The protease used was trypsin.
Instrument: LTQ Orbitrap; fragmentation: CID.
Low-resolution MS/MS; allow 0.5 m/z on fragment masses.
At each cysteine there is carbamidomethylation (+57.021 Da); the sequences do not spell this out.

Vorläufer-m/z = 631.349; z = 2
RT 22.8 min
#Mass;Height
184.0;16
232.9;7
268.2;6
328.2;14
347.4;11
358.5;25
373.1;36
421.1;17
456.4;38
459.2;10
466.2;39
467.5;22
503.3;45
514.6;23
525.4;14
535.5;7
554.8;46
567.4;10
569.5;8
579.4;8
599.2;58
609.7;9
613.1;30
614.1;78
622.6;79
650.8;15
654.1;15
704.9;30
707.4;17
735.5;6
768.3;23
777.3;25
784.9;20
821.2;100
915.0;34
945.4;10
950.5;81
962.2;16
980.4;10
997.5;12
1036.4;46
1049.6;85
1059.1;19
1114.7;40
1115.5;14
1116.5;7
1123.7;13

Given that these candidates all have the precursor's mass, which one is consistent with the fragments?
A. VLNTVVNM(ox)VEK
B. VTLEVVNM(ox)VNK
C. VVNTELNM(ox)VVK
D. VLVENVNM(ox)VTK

D, which is VLVENVNM(ox)VTK. Matched ions (b and y): 4 for A, 1 for B, 1 for C and 11 for D.

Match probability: 0.99
Fragment assignments: 707.4 y6; 821.2 y7; 950.5 y8; 1049.6 y9; 525.4 y9^2; 654.1 b6; 768.3 b7; 997.5 b9-NH3; 622.6 parent-H2O^2